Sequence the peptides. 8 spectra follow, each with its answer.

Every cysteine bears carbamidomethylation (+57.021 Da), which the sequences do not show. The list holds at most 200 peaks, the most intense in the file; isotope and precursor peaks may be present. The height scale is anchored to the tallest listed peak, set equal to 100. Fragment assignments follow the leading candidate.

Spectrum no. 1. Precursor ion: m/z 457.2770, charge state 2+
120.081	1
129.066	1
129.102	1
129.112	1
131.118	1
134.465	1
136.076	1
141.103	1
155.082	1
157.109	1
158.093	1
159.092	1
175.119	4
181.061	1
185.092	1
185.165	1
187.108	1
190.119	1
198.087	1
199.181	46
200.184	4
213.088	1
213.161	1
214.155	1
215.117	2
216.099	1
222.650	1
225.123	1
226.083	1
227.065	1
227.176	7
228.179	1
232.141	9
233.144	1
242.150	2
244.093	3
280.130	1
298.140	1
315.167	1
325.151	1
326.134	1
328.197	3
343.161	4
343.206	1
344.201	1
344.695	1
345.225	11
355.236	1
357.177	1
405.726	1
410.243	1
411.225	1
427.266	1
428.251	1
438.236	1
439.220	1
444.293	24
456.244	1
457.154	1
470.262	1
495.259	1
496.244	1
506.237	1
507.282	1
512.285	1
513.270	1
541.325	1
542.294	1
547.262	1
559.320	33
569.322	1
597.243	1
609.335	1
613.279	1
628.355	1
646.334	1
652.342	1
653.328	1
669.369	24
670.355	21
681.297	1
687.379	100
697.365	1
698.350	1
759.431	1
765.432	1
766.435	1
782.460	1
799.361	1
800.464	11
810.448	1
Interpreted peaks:
m/z 175.12: y1
m/z 232.14: y2
m/z 345.23: y3
m/z 444.29: y4
m/z 222.65: y4^2+
m/z 559.32: y5
m/z 687.38: y6
m/z 800.46: y7
m/z 227.18: b2
m/z 355.24: b3
m/z 470.26: b4
m/z 157.11: y1-H2O
m/z 158.09: y1-NH3
m/z 215.12: y2-NH3
m/z 328.20: y3-NH3
m/z 427.27: y4-NH3
m/z 542.29: y5-NH3
m/z 669.37: y6-H2O
m/z 670.36: y6-NH3
m/z 782.46: y7-H2O
m/z 199.18: a2
m/z 185.17: int(VL-CO)
m/z 213.16: int(VL)
m/z 214.16: int(IQ-CO)
m/z 216.10: int(QD-CO)
m/z 242.15: int(IQ)
m/z 244.09: int(QD)
m/z 343.16: int(QDV)
m/z 357.18: int(IQD)
m/z 456.24: int(IQDV)
m/z 129.11: immonium R
m/z 200.18: a2 isotope
m/z 228.18: b2 isotope
m/z 233.14: y2 isotope
Hits: {"LIQDVLGR": 0.99}

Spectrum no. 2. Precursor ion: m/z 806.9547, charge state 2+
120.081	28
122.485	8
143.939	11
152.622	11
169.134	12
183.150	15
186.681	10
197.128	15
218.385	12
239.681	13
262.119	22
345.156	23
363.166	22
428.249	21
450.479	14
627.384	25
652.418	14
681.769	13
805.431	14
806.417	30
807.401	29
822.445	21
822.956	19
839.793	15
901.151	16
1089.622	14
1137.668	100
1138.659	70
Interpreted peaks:
m/z 627.38: y5
m/z 1137.67: y10
m/z 262.12: b2
m/z 363.17: b3
m/z 345.16: b3-H2O
m/z 169.13: int(VP-CO)
m/z 197.13: int(VP)
m/z 120.08: immonium F
Hits: {"FNTLPLNSVPEILR": 0.90}

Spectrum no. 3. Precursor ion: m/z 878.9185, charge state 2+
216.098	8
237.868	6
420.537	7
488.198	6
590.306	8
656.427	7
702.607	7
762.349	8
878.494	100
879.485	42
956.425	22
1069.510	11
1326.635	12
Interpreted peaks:
m/z 762.35: y7
m/z 956.43: y9
m/z 1069.51: y10
m/z 216.10: b2
Hits: {"NTSQGTVLGHMQGPSDK": 0.90}

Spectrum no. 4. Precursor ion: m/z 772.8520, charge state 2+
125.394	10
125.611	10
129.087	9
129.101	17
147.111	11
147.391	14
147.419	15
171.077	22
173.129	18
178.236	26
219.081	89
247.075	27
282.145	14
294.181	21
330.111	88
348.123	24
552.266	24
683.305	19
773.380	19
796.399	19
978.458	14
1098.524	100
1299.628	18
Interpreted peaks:
m/z 147.11: y1
m/z 294.18: y2
m/z 552.27: y4
m/z 683.31: y5
m/z 796.40: y6
m/z 1098.52: y9
m/z 247.08: b2
m/z 348.12: b3
m/z 129.10: y1-H2O
m/z 330.11: b3-H2O
m/z 219.08: a2
Hits: {"DMTVSNTIMEEFK": 0.99}

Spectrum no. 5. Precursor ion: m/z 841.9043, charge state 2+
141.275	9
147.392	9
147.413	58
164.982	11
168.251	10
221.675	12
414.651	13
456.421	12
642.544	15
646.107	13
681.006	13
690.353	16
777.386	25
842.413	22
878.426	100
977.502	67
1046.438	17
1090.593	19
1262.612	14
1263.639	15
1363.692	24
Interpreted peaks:
m/z 690.35: y7
m/z 777.39: y8
m/z 878.43: y9
m/z 977.50: y10
m/z 1090.59: y11
m/z 1262.61: y13
m/z 1363.69: y14
Hits: {"ATM[Oxidation]TGDLVTSSQAAASR": 0.90}

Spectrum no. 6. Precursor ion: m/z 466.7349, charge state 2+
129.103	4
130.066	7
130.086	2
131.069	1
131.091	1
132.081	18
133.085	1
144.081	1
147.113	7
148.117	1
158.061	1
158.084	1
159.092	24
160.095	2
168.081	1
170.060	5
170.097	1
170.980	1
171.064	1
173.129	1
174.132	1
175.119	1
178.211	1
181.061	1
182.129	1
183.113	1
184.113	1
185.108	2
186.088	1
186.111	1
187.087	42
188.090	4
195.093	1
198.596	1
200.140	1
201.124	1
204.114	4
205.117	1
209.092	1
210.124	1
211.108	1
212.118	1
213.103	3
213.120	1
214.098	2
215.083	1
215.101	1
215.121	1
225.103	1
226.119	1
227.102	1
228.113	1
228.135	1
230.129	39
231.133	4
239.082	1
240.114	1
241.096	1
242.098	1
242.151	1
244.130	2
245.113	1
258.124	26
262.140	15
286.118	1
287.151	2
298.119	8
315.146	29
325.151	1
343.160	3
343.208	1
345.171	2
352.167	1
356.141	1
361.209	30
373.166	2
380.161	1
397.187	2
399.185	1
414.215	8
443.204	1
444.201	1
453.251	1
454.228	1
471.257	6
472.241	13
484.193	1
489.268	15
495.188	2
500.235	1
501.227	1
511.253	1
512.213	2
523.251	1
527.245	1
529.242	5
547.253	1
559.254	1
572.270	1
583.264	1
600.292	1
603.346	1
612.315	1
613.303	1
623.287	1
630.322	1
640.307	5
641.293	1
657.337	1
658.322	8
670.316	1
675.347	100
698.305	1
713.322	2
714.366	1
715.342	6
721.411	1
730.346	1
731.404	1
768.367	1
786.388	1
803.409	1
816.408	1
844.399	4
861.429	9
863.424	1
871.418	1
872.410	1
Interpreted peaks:
m/z 147.11: y1
m/z 262.14: y2
m/z 361.21: y3
m/z 489.27: y4
m/z 675.35: y5
m/z 861.43: y6
m/z 258.12: b2
m/z 444.20: b3
m/z 129.10: y1-H2O
m/z 130.09: y1-NH3
m/z 244.13: y2-H2O
m/z 245.11: y2-NH3
m/z 471.26: y4-H2O
m/z 472.24: y4-NH3
m/z 657.34: y5-H2O
m/z 658.32: y5-NH3
m/z 844.40: y6-NH3
m/z 240.11: b2-H2O
m/z 230.13: a2
m/z 200.14: int(QV-CO)
m/z 215.10: int(VD)
m/z 228.14: int(QV)
m/z 287.15: int(WQ-CO)
m/z 315.15: int(WQ)
m/z 343.16: int(QVD)
m/z 345.17: int(WW-CO)
m/z 373.17: int(WW)
m/z 414.22: int(WQV)
m/z 501.23: int(WWQ)
m/z 529.24: int(WQVD)
m/z 600.29: int(WWQV)
m/z 159.09: immonium W
m/z 131.09: y1-NH3 isotope
m/z 148.12: y1 isotope
m/z 160.10: immonium W isotope
m/z 231.13: a2 isotope
Hits: {"AWWQVDK": 0.99}

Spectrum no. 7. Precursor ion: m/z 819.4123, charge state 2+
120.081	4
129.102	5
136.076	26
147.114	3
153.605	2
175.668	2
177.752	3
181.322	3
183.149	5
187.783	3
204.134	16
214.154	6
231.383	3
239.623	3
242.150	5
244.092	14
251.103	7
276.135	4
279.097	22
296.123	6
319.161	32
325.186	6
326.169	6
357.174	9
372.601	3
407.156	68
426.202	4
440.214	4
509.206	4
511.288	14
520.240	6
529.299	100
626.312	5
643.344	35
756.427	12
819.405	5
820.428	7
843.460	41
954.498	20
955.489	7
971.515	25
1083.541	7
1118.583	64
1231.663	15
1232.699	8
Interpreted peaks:
m/z 147.11: y1
m/z 204.13: y2
m/z 319.16: y3
m/z 529.30: y5
m/z 643.34: y6
m/z 756.43: y7
m/z 843.46: y8
m/z 971.52: y9
m/z 1118.58: y10
m/z 1231.66: y11
m/z 279.10: b2
m/z 407.16: b3
m/z 520.24: b4
m/z 129.10: y1-H2O
m/z 511.29: y5-H2O
m/z 626.31: y6-NH3
m/z 954.50: y9-NH3
m/z 251.10: a2
m/z 214.15: int(QL-CO)
m/z 242.15: int(QL)
m/z 244.09: int(DQ)
m/z 276.14: int(FQ)
m/z 325.19: int(LNP)
m/z 326.17: int(PID)
m/z 357.17: int(DQL)
m/z 440.21: int(NPID)
m/z 120.08: immonium F
m/z 136.08: immonium Y
Hits: {"YDQLFQSLNPIDGK": 0.99}

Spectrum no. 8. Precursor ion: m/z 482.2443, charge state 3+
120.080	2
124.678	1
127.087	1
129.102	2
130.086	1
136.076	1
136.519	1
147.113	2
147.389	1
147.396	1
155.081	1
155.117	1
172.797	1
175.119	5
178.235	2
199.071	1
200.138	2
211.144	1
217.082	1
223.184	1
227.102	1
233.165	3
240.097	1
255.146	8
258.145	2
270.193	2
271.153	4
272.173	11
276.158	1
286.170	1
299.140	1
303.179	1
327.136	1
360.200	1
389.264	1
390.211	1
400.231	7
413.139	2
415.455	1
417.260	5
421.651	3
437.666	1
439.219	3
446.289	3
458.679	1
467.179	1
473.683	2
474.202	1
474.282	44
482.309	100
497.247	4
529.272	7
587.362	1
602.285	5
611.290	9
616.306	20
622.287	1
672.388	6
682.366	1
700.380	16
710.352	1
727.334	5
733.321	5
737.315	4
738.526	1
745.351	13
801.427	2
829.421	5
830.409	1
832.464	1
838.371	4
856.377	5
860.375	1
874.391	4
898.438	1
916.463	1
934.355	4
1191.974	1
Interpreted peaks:
m/z 175.12: y1
m/z 272.17: y2
m/z 400.23: y3
m/z 529.27: y4
m/z 616.31: y5
m/z 745.35: y6
m/z 874.39: y7
m/z 270.19: b2
m/z 417.26: b3
m/z 474.28: b4
m/z 286.17: b5^2+
m/z 700.38: b6
m/z 829.42: b7
m/z 916.46: b8
m/z 255.15: y2-NH3
m/z 727.33: y6-H2O
m/z 856.38: y7-H2O
m/z 127.09: b2-NH3^2+
m/z 682.37: b6-H2O
m/z 898.44: b8-H2O
m/z 389.26: a3
m/z 446.29: a4
m/z 672.39: a6
m/z 801.43: a7
m/z 155.08: int(GP)
m/z 199.07: int(ES-H2O)
m/z 217.08: int(ES)
m/z 227.10: int(PE)
m/z 120.08: immonium F
Hits: {"RLFGPEESEQPR": 0.99}

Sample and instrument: Species in the dataset: Spodoptera frugiperda and Trichoplusia ni. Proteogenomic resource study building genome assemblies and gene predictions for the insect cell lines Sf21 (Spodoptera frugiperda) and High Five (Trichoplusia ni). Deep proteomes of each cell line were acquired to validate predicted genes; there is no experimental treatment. The proteins had been digested by trypsin. Peaks come from MaxQuant's processed lists, in which most multiply charged fragments are given as 1+.